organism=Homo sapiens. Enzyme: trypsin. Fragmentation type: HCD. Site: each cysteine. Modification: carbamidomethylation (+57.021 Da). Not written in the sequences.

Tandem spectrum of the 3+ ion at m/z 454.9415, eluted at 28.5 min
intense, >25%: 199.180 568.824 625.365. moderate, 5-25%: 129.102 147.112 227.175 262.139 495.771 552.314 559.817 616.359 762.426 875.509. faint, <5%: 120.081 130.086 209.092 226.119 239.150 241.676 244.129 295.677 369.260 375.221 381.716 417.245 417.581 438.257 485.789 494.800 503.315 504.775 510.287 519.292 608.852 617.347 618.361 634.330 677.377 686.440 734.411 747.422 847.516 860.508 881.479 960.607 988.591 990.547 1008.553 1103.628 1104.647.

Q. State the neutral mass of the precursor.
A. Computed: 1361.803 Da. Method: (m/z − 1.00728) × 3.

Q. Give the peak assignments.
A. 147.112 is y1 +K | 262.139 is y2 +D | 375.221 is y3 +I | 503.315 is y4 +K | 295.677 is y5 2+ +S | 677.377 is y6 +S | 734.411 is y7 +G | 881.479 is y8 +F | 519.292 is y9 2+ +R | 568.824 is y10 2+ +V | 625.365 is y11 2+ +I | 417.245 is y11 3+ | 227.175 is b2 +LI | 241.676 is b4 2+ +VR | 686.440 is b6 +FG | 860.508 is b8 +SS | 988.591 is b9 +K | 494.800 is b9 2+ | 608.852 is b11 2+ +ID | 129.102 is y1-H2O | 130.086 is y1-NH3 | 244.129 is y2-H2O | 510.287 is y9-H2O 2+ | 559.817 is y10-H2O 2+ | 616.359 is y11-H2O 2+ | 485.789 is b9-H2O 2+ | 199.180 is a2 | 369.260 is IVR internal | 120.081 is immonium F | 417.581 is y11 3+ 13C

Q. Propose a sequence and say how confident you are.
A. LIVRFGSSKIDK 99%